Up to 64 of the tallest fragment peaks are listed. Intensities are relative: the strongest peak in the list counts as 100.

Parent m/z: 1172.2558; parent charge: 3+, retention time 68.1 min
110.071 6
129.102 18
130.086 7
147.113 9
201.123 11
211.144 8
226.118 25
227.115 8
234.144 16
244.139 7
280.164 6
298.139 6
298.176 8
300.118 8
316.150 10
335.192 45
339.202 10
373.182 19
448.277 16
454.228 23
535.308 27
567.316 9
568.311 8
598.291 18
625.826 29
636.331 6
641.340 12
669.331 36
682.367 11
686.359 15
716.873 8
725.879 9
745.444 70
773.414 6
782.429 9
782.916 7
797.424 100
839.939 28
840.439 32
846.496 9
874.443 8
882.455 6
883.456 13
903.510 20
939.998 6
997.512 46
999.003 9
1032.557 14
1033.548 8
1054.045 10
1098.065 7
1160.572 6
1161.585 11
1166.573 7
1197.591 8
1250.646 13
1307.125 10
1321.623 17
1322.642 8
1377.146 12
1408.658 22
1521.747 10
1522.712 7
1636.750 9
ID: SREPQAKPQLDLSIDSLDLSC(+57.02)EEGTPLSITSK
Match probability: 99%
PTMs: carbamidomethylation on C21; Elemental formula: C148H248N40O56S; Calculated monoisotopic mass: 3513.7509 Da; Backbone bonds with an ion: 26 of 31; Protein match: Nuclear mitotic apparatus protein 1 (NUMA1, Q14980); Taxon: Homo sapiens; Residues whose order the peaks leave open: S1-R2, P4-Q5, P8-L10, P26-L27
Peak labels: [(147.113, "y1"), (234.144, "y2"), (335.192, "y3"), (448.277, "y4"), (535.308, "y5"), (745.444, "y7"), (846.496, "y8"), (903.510, "y9"), (1032.557, "y10"), (1161.585, "y11"), (1321.623, "y12"), (1408.658, "y13"), (1521.747, "y14"), (1636.750, "y15"), (244.139, "b2"), (373.182, "b3"), (598.291, "b5"), (669.331, "b6"), (797.424, "b7"), (568.311, "b10++"), (1250.646, "b11"), (625.826, "b11++"), (682.367, "b12++"), (725.879, "b13++"), (782.429, "b14++"), (839.939, "b15++"), (883.456, "b16++"), (939.998, "b17++"), (997.512, "b18++"), (1054.045, "b19++"), (129.102, "y1-H2O"), (130.086, "y1-NH3"), (227.115, "b2-NH3"), (716.873, "b13-H2O++"), (773.414, "b14-H2O++"), (874.443, "b16-H2O++"), (1377.146, "b25-NH3++"), (1166.573, "parent-NH3+++"), (201.123, "internal-LS"), (211.144, "internal-PL"), (226.118, "internal-PQ"), (280.164, "internal-PLS-H2O"), (298.139, "internal-DLS-H2O"), (298.176, "internal-PLS"), (316.150, "internal-DLS"), (339.202, "internal-PQL"), (454.228, "internal-PQLD"), (567.316, "internal-PQLDL"), (840.439, "b15++ 13C")]

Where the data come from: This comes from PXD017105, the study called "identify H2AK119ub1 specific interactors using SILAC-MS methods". Source species: Homo sapiens. Proteins were subjected to digestion with trypsin. Instrument = Q Exactive; fragmentation = HCD.